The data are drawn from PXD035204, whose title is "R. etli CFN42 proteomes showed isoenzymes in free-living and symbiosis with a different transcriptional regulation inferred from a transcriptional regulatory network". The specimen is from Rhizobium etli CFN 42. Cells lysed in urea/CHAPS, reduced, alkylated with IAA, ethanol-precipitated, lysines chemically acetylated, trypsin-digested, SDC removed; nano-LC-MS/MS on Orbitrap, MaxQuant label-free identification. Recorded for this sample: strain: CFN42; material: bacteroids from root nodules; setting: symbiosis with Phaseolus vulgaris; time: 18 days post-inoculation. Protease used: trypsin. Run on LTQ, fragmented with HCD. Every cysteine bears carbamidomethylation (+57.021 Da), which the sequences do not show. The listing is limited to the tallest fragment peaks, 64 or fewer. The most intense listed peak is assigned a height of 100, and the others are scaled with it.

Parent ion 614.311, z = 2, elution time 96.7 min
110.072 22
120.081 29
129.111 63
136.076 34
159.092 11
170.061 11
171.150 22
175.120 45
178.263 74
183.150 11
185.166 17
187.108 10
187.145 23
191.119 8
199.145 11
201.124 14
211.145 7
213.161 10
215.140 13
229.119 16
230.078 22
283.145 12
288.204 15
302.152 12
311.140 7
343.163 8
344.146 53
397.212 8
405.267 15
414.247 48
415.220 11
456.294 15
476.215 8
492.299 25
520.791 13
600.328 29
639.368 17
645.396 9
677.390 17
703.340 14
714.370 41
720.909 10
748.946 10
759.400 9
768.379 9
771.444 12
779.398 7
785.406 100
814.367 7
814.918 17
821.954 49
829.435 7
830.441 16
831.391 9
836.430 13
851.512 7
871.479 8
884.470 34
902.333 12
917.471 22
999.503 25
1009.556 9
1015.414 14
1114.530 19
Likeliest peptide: LDDVANWPAAR [secure]
Modifications: none
Elemental formula: C54H82N16O17
Calculated mass: 1226.6044 Da
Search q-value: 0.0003
Source protein: Cobalamin biosynthesis protein CobD (cobD, Q2K7C8)
Position in protein: 208-218
Taxon: Rhizobium etli
Precursor neutral mass: 1226.607 Da
Identified fragments:
159.092	imm(W)
175.120	y1
201.124	a2
229.119	b2
344.146	b3
414.247	y4
600.328	y5
714.370	y6
768.379	y7-NH3
785.406	y7
814.367	b7
884.470	y8
999.503	y9
1114.530	y10